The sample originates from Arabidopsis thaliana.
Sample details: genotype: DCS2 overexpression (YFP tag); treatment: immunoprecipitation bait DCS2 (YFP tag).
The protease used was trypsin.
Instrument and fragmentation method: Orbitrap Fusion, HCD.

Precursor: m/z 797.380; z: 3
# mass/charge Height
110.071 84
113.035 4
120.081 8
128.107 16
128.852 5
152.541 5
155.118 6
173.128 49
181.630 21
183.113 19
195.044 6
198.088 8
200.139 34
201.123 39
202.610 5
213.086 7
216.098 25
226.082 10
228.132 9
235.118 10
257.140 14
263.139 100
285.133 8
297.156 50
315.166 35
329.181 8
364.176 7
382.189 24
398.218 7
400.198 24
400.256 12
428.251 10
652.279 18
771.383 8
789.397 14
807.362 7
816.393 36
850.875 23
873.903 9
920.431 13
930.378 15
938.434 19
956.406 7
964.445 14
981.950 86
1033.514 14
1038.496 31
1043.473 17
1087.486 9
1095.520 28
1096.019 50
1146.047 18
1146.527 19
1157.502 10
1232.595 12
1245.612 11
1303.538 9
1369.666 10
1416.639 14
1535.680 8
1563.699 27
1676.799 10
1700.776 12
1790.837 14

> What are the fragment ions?
110.071 immonium H, 120.081 immonium F, 173.128 a2, 183.113 b2-H2O, 198.088 int TN-H2O, 200.139 int NL-CO, 201.123 b2, 213.086 int PD, 216.098 int TN, 228.132 int NL, 235.118 int HP, 257.140 int FH-CO, 263.139 y2, 285.133 int FH, 297.156 b3-H2O, 315.166 b3, 329.181 int TNL, 382.189 y3-H2O, 398.218 int LFH, 400.198 y3, 400.256 a4, 428.251 b4, 771.383 y6-H2O, 789.397 y6, 816.393 y13++, 873.903 y14++, 920.431 y7, 938.434 y15++, 981.950 y16++, 1033.514 y8, 1038.496 y17++, 1095.520 y18++, 1096.019 y18++ isotope, 1146.047 y19++, 1245.612 y10

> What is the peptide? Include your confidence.
VTNLSEDTREPDLMELFHPF
Est. probability: 99%